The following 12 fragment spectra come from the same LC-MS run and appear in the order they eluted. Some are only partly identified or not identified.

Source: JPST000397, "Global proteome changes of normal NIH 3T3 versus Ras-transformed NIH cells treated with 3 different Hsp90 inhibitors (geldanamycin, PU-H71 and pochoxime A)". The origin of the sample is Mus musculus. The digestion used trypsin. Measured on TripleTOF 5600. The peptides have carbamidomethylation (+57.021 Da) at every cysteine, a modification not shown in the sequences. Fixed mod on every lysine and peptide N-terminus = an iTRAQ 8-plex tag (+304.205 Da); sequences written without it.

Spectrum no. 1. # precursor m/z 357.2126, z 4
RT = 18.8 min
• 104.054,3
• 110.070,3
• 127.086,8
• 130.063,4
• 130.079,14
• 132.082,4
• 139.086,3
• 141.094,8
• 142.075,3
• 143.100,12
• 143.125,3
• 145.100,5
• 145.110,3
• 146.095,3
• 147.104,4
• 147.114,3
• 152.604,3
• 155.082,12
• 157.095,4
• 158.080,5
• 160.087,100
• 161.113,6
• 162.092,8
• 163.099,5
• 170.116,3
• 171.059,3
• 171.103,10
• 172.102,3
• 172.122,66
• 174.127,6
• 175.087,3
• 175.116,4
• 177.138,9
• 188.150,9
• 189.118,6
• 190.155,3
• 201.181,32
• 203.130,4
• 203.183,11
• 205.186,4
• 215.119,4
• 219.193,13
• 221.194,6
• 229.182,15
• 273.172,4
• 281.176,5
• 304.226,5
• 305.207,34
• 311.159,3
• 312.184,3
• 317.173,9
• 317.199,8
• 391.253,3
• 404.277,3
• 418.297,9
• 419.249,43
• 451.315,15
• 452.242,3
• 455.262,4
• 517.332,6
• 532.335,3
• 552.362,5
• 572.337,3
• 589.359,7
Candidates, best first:
1. NLGPGMTK 90%
Precursor mass error: -4.1 ppm; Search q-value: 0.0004; Residues the ladder does not order: P4-M6
Marked peaks: 419.25 -> b1 | 451.32 -> y1 | 589.36 -> b3 | 552.36 -> y2 | 532.34 -> b2 | 572.34 -> b3-NH3 | 391.25 -> a1 | 104.05 -> imm(M)

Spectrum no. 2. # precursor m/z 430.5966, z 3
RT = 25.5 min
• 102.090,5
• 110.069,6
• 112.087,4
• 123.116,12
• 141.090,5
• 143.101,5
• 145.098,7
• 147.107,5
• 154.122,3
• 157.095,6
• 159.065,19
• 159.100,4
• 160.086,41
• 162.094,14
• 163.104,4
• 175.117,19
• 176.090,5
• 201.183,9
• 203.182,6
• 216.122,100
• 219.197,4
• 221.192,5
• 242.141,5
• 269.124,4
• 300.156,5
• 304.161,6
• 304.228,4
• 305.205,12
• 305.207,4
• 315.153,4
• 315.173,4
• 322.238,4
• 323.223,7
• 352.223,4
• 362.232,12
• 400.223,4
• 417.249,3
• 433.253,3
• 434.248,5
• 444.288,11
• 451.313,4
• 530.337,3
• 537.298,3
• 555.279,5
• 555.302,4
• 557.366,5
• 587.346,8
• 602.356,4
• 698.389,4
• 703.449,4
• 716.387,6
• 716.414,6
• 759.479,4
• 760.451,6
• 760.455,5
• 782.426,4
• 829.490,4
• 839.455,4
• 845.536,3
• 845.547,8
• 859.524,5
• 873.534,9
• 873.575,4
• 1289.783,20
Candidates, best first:
1. RIEGLIER 99%
Precursor mass error: -7.0 ppm; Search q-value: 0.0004; Residues the ladder does not order: none
Marked peaks: 1289.78 -> p | 175.12 -> y1 | 873.53 -> b5 | 845.55 -> a5 | 587.35 -> y5 | 304.16 -> y2 | 716.39 -> y6 | 760.46 -> b4 | 557.37 -> b2-NH3 | 703.45 -> b3 | 829.49 -> y7 | 112.09 -> imm(R-NH3) | 352.22 -> b3²⁺ | 400.22 -> y3-NH3 | 698.39 -> y6-H2O | 417.25 -> y3 | 530.34 -> y4

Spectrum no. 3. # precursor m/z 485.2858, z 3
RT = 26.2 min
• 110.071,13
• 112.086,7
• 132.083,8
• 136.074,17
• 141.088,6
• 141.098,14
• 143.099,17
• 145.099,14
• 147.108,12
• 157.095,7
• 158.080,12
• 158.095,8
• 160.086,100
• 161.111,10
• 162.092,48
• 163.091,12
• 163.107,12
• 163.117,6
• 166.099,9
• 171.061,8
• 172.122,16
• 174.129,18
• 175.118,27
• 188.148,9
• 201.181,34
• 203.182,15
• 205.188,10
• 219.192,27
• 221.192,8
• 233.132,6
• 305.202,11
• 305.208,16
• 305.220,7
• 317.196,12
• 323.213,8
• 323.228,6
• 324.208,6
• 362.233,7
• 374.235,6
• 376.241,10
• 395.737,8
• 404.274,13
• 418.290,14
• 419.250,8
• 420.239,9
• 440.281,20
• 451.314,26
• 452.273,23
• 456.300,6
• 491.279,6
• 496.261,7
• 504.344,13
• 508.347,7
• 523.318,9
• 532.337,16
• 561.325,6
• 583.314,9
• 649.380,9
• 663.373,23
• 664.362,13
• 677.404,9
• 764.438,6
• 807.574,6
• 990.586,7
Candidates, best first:
1. IRTDAGFTLR 90%
Precursor mass error: +0.0 ppm; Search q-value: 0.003; Residues the ladder does not order: R2-D4, A5-L9
Marked peaks: 175.12 -> y1 | 418.29 -> b1 | 158.10 -> y1-NH3 | 395.74 -> b4²⁺ | 112.09 -> imm(R-NH3)

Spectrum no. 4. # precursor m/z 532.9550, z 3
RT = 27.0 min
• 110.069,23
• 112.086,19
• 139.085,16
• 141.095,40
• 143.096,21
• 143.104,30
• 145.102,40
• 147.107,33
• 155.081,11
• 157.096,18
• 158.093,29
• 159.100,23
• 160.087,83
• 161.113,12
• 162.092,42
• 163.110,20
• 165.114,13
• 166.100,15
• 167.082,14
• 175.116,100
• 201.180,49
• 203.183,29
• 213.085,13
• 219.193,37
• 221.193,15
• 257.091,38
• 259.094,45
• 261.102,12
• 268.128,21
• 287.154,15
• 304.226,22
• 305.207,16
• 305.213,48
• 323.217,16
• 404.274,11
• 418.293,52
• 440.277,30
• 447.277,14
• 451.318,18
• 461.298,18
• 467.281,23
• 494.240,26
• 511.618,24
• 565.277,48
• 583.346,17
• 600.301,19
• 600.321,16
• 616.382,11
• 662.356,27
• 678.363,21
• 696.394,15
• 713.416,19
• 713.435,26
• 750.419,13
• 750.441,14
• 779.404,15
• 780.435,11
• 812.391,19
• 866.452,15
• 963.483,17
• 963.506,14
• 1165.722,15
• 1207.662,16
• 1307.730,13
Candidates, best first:
1. LFRPDLNM(+15.99)DR 45%
Marked peaks: 175.12 -> y1 | 418.29 -> b1 | 305.21 -> whole tag | 158.09 -> y1-NH3 | 511.62 -> p-CH4SO³⁺ | 467.28 -> b5²⁺ | 112.09 -> imm(R-NH3) | 812.39 -> y7-CH4SO | 1307.73 -> b8

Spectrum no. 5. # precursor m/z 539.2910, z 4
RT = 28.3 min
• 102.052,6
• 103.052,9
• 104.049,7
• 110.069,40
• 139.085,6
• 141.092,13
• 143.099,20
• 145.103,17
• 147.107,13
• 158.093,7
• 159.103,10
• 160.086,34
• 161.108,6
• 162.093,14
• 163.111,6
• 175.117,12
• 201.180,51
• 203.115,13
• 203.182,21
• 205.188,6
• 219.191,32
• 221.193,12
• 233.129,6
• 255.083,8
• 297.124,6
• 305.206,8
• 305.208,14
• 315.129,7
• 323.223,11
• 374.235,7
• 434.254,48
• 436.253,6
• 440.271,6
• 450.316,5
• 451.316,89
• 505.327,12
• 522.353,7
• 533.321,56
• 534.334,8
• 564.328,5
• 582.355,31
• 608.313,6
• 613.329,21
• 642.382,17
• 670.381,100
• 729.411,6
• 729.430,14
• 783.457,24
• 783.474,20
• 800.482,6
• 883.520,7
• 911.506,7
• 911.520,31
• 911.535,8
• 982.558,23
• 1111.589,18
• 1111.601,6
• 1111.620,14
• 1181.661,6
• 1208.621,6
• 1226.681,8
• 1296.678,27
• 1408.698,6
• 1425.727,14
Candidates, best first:
1. EVHIQAENAEFMK 99%
Precursor mass error: -2.4 ppm; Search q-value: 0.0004; Residues the ladder does not order: none
Marked peaks: 670.38 -> b3 | 451.32 -> y1 | 533.32 -> b2 | 434.25 -> b1 | 110.07 -> imm(H) | 911.52 -> b5 | 582.36 -> y2 | 1296.68 -> b9 | 982.56 -> b6 | 613.33 -> b8²⁺ | 783.47 -> b4 | 642.38 -> a3 | 1425.73 -> b10 | 729.43 -> y3 | 505.33 -> a2 | 911.51 -> y5-H2O | 315.13 -> int. AEN | 1111.60 -> b7 | 1208.62 -> b8-NH3 | 1408.70 -> b10-NH3

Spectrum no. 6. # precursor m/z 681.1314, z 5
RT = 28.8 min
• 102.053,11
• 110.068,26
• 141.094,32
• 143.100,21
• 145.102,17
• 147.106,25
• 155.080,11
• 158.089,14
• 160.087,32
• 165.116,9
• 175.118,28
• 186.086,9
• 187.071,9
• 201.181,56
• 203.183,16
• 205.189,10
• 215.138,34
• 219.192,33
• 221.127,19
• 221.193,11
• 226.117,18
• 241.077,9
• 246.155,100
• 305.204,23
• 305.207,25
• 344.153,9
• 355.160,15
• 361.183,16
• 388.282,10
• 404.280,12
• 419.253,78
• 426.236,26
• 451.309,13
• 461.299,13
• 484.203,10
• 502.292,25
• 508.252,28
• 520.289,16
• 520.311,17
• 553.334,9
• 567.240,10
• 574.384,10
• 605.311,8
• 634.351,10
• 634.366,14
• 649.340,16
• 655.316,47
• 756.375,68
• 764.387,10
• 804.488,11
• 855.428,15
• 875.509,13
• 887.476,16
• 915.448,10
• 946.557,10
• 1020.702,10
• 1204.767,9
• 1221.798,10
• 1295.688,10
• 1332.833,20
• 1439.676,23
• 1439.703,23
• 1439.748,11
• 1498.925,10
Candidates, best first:
1. NTEDGEGQEEHKPQEETVTFFDAR 99%
Precursor mass error: -1.8 ppm; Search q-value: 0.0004; Residues the ladder does not order: G5-K12, P13-T17
Marked peaks: 246.16 -> y2 | 419.25 -> b1 | 756.38 -> y6 | 655.32 -> y5 | 508.25 -> y4 | 175.12 -> y1 | 110.07 -> imm(H) | 502.29 -> b2-H2O | 1439.68 -> y12 | 226.12 -> int. PQ | 520.31 -> b2 | 361.18 -> y3 | 649.34 -> b3 | 855.43 -> y7 | 355.16 -> int. PQE | 158.09 -> y1-NH3 | 764.39 -> b4 | 484.20 -> int. PQEE | 186.09 -> int. GQ | 344.15 -> y3-NH3 | 187.07 -> int. GE

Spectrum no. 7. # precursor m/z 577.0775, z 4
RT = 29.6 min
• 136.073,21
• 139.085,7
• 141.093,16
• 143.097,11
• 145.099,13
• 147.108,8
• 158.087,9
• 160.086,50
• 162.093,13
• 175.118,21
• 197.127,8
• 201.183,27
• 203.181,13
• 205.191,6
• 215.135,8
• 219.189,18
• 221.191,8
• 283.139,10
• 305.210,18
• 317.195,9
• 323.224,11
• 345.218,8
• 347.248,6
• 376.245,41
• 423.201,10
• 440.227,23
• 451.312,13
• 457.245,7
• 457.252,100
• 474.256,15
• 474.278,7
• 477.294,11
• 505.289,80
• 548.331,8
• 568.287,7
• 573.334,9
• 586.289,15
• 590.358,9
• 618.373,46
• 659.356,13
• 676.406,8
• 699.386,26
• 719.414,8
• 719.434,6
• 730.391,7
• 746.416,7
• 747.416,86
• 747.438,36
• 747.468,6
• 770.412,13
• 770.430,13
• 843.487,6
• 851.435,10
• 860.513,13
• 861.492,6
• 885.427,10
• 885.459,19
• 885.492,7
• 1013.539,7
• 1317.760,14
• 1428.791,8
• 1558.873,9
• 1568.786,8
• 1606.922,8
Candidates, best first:
1. AELEIQKDALEPGQR 99%
Precursor mass error: -3.9 ppm; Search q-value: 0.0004; Residues the ladder does not order: P12-Q14
Marked peaks: 457.25 -> y4 | 747.42 -> b4 | 505.29 -> b2 | 618.37 -> b3 | 376.25 -> b1 | 699.39 -> y6 | 440.23 -> y4-NH3 | 175.12 -> y1 | 305.21 -> whole tag | 586.29 -> y5 | 1317.76 -> y9 | 770.41 -> y7 | 860.51 -> b5 | 477.29 -> a2 | 885.43 -> y8 | 283.14 -> int. PGQ | 1558.87 -> y11 | 1606.92 -> b9 | 1428.79 -> y10-NH3 | 548.33 -> int. KD | 568.29 -> y5-H2O

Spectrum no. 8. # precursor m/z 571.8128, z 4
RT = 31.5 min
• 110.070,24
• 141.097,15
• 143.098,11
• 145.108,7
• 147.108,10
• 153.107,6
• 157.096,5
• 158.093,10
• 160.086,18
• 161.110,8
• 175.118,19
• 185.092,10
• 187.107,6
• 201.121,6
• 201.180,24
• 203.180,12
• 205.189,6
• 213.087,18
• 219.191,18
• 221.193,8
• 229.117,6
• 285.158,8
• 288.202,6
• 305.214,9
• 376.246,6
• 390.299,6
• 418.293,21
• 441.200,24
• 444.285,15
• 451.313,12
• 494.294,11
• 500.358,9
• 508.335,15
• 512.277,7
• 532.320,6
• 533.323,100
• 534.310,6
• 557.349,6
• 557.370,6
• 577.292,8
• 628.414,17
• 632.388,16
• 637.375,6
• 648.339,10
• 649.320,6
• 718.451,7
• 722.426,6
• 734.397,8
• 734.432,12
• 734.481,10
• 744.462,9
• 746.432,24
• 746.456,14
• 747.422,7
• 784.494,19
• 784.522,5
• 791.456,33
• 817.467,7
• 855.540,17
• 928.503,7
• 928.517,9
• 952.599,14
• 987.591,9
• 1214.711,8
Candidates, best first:
1. LDVNAPDIDVHGPEGK 99%
Precursor mass error: -4.3 ppm; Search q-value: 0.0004; Residues the ladder does not order: P6-V10
Marked peaks: 533.32 -> b2 | 791.46 -> y5 | 746.43 -> b4 | 110.07 -> imm(H) | 418.29 -> b1 | 632.39 -> b3 | 508.34 -> y2 | 734.43 -> y4 | 451.31 -> y1 | 305.21 -> whole tag | 928.52 -> y6 | 734.40 -> y11²⁺ | 817.47 -> b5 | 637.38 -> y3 | 390.30 -> a1

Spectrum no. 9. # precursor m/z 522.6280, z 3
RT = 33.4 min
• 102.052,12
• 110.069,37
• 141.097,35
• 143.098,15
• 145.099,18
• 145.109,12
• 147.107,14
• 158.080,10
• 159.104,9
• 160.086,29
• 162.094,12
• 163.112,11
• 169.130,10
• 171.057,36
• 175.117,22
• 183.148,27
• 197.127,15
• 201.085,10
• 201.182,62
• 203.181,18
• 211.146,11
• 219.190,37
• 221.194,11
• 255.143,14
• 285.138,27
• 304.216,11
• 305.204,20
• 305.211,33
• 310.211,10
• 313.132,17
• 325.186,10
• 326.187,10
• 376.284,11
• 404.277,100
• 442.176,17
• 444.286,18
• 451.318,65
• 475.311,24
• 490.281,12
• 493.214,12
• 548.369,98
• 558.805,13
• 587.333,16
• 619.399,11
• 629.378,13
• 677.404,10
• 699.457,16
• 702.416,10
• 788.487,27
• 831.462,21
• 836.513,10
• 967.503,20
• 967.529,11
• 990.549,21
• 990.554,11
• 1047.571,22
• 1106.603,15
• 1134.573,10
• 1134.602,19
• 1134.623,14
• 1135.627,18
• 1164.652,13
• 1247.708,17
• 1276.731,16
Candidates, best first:
1. RLEEFPAFPR 90%
Precursor mass error: -3.0 ppm; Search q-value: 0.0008; Residues the ladder does not order: R1-F5, A7-P9
Marked peaks: 305.21 -> whole tag | 175.12 -> y1 | 587.33 -> y5 | 255.14 -> y2-NH3 | 490.28 -> y4

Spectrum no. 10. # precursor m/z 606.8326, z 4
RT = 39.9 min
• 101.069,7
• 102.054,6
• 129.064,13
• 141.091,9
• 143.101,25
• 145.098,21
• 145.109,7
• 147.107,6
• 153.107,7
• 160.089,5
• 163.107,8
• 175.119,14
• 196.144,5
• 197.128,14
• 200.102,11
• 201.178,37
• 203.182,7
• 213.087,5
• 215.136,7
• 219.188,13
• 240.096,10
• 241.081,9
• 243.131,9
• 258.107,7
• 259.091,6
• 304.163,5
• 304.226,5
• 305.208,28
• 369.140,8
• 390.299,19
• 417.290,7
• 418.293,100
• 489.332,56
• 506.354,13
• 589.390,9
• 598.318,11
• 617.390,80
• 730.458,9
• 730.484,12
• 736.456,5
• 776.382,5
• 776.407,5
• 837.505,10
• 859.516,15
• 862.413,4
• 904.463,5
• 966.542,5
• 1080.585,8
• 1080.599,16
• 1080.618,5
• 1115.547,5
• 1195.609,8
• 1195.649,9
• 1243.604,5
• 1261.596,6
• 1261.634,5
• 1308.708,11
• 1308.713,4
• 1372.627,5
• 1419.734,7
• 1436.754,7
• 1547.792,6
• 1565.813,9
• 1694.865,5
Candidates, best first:
1. IAQLEEQLDNETKER 99%
Precursor mass error: -4.3 ppm; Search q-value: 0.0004; Residues the ladder does not order: none
Marked peaks: 418.29 -> b1 | 617.39 -> b3 | 489.33 -> b2 | 390.30 -> a1 | 1080.60 -> y6 | 859.52 -> b5 | 175.12 -> y1 | 730.48 -> b4 | 1308.71 -> y8 | 598.32 -> y7²⁺ | 200.10 -> int. AQ | 240.10 -> int. EQ-H2O | 837.51 -> y4 | 243.13 -> int. LE | 589.39 -> a3 | 241.08 -> int. EE-H2O | 1565.81 -> y10 | 1195.61 -> y7 | 215.14 -> int. LE-CO | 258.11 -> int. EQ | 101.07 -> imm(Q) | 1419.73 -> y9-NH3 | 1436.75 -> y9 | 259.09 -> int. EE | 1547.79 -> y10-H2O | 102.05 -> imm(E) | 904.46 -> y12²⁺ | 966.54 -> y5 | 304.16 -> y2 | 1694.87 -> y11 | 736.46 -> y3

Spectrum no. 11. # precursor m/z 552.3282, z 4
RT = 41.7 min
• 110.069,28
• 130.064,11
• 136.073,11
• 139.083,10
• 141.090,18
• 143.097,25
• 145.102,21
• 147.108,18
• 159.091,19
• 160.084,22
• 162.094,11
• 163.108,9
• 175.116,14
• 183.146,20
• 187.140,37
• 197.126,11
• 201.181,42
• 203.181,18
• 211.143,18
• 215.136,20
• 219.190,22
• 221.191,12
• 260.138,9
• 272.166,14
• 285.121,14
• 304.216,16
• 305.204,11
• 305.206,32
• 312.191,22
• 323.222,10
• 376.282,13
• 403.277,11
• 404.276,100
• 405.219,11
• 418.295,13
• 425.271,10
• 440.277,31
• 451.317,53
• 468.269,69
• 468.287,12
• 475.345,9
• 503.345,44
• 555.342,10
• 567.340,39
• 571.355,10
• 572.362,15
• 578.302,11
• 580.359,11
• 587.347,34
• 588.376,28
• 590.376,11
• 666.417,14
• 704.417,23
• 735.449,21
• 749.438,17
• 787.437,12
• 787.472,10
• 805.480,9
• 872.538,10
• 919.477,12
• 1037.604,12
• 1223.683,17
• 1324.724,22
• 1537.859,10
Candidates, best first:
1. VVSNTIEPLTLFHK 99%
Precursor mass error: -6.6 ppm; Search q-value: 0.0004; Residues the ladder does not order: I6-E7, P8-L11
Marked peaks: 404.28 -> b1 | 451.32 -> y1 | 503.35 -> b2 | 110.07 -> imm(H) | 588.38 -> y2 | 704.42 -> b4 | 312.19 -> int. PLT | 735.45 -> y3 | 572.36 -> b3-H2O | 376.28 -> a1 | 590.38 -> b3 | 580.36 -> y7²⁺ | 571.36 -> y2-NH3 | 425.27 -> int. PLTL | 787.47 -> b5-H2O | 805.48 -> b5

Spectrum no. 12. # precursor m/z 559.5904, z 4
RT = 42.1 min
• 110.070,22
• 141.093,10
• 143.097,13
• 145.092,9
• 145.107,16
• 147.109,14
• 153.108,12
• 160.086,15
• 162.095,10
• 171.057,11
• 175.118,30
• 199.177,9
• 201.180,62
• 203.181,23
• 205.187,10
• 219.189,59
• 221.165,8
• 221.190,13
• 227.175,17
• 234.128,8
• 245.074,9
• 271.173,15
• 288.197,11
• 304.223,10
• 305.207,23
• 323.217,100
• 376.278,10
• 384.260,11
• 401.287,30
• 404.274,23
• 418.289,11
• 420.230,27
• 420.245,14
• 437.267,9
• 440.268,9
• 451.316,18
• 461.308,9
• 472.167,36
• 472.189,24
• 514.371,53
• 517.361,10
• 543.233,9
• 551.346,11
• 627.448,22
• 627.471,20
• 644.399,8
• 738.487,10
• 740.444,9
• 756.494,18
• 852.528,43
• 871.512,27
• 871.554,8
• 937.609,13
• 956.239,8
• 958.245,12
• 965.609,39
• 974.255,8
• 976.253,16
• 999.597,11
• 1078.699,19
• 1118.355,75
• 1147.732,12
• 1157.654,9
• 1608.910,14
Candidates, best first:
1. DKLLSAQDEILLLR 99%
Precursor mass error: -6.0 ppm; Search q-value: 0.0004; Residues the ladder does not order: S5-A6
Marked peaks: 514.37 -> y4 | 852.53 -> b2 | 965.61 -> b3 | 401.29 -> y3 | 175.12 -> y1 | 871.51 -> y7 | 627.45 -> y5 | 1078.70 -> b4 | 756.49 -> y6 | 271.17 -> y2-NH3 | 420.25 -> b1 | 1608.91 -> b9 | 1147.73 -> b5-H2O | 288.20 -> y2 | 999.60 -> y8 | 384.26 -> y3-NH3 | 738.49 -> y6-H2O | 740.44 -> b8²⁺ | 1157.65 -> y10